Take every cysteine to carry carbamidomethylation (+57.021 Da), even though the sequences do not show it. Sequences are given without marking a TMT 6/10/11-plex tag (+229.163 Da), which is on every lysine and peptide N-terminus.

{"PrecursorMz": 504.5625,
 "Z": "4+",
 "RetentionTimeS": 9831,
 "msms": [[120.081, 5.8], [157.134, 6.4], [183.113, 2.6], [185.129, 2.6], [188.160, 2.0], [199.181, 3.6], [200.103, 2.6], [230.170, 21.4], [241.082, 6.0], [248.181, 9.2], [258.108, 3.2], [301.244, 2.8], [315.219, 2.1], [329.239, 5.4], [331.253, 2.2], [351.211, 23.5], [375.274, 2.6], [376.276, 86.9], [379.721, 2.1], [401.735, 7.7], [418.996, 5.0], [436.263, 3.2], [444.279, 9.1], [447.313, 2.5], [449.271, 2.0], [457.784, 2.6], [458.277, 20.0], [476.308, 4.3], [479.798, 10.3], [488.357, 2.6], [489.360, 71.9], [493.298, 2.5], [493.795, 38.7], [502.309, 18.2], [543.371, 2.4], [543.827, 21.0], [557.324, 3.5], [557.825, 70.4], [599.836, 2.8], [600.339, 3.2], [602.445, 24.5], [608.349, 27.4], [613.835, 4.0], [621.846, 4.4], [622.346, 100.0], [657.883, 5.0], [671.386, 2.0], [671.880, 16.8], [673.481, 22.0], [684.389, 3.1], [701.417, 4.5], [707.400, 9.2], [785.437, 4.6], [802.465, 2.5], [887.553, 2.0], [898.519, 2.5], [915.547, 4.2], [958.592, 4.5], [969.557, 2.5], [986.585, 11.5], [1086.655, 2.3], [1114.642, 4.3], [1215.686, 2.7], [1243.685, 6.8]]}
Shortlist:
1) SRLDTLAQEVALLK (confident, 99%)
Modified residues: only the fixed ones
Molecular formula: C84[13C]8H161N21[15N]2O26
Intensity explained: 77%
Bond coverage: 10 of 13
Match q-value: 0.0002
Source protein: Tetranectin (CLEC3B, P05452)
Neutral mass: 2014.221 Da
Peaks accounted for: b9++ at 622.346, y1 at 376.276, y2 at 489.360, b8++ at 557.825, b7++ at 493.795, y3 at 602.445, b4++ at 351.211, y4 at 673.481, tag ion at 230.170, b6++ at 458.277, b10++ at 671.880, b7 at 986.585, b11++ at 707.400, b5++ at 401.735, b9 at 1243.685, internal-LA-CO at 157.134, b5-NH3 at 785.437, b4 at 701.417, a7 at 958.592, b8 at 1114.642, b6 at 915.547, b9-NH3++ at 613.835, internal-QE at 258.108, b4-NH3 at 684.389, a9 at 1215.686, internal-AQ at 200.103, internal-LA at 185.129, b5 at 802.465, b7-NH3 at 969.557, b6-NH3 at 898.519, a8 at 1086.655, a6 at 887.553, b6-H2O++ at 449.271

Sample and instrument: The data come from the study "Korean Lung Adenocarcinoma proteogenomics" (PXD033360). Taxonomy: Homo sapiens. Experimental condition: material: lung tissue; clinical group: never-smoker lung adenocarcinoma without EGFR or ALK alteration; extract: tryptic peptides, high-pH reversed-phase fraction, global proteome; fraction: 9. The digesting enzyme was trypsin. The measurements used Q Exactive as the mass spectrometer and HCD for fragmentation.